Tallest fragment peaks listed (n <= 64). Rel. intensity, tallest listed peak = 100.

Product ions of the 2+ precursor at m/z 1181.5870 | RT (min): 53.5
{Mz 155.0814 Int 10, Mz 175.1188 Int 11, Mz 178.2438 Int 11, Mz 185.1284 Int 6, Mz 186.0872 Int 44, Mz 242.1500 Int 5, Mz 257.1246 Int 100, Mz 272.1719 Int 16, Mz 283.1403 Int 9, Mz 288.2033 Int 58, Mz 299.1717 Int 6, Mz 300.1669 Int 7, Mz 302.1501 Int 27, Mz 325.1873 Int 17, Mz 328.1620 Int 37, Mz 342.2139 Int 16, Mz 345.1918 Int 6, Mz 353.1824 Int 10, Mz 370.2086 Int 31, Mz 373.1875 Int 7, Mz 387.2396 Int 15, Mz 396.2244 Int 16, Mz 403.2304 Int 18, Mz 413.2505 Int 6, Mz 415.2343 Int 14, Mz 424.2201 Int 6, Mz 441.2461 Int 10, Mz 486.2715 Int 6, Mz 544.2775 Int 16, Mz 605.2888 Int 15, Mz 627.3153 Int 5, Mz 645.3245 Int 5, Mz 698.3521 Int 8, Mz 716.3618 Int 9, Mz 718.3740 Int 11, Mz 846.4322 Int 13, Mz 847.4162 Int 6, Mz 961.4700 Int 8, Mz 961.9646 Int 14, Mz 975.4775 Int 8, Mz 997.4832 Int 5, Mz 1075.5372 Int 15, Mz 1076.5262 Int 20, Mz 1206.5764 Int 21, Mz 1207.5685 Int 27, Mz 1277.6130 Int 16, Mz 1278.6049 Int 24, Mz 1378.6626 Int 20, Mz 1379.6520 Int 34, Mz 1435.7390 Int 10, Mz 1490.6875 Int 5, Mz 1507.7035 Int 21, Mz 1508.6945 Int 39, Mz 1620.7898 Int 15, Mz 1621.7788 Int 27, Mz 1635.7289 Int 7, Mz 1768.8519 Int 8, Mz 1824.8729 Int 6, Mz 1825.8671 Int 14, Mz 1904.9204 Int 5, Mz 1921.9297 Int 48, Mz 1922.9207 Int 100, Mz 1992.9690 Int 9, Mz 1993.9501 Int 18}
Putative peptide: ANAIAPGFIETAMTQQLSDDIR
Match confidence: firm
Modifications: none
Monoisotopic mass: 2361.1635 Da
Precursor mass error: -1.7 ppm
Intensity explained: 65%
Cleavages seen: 17 of 21
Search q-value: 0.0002
Protein's organism: Prevotella intermedia
Precursor neutral mass: 2361.159 Da
Residues the ladder does not order: A1-N2, G7-F8, T14-Q15, S18-D19
Peaks accounted for:
1922.9207,y17 13C
257.1246,b3
288.2033,y2
1921.9297,y17
186.0872,b2
370.2086,b4
302.1501,int. PGF
1507.7035,y13
1206.5764,y10
1378.6626,y12
403.2304,y3
1277.6130,y11
544.2775,int. PGFIE
342.2139,a4
1075.5372,y9
1620.7898,y14
605.2888,y5
415.2343,int. PGFI
961.9646,y17(2+) 13C
846.4322,y7
718.3740,y6
175.1188,y1
441.2461,b5
155.0814,int. PG
353.1824,b4-17
1992.9690,y18
961.4700,y17(2+)
373.1875,int. APGF
185.1284,int. AI
299.1717,int. NAI
424.2201,b5-17
413.2505,a5
1824.8729,y16
1904.9204,y17-17
1490.6875,y13-17
645.3245,int. PGFIET
242.1500,int. QL

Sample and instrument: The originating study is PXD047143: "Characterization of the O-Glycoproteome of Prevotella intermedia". The analysed material came from Prevotella intermedia ATCC 25611 = DSM 20706. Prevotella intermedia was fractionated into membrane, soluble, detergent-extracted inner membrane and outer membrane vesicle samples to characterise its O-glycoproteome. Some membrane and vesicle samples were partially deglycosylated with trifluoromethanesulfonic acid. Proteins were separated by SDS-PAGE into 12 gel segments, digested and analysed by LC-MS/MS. Enzyme: trypsin. Mass spectrometer: Orbitrap Fusion Lumos. Fragmentation method: HCD.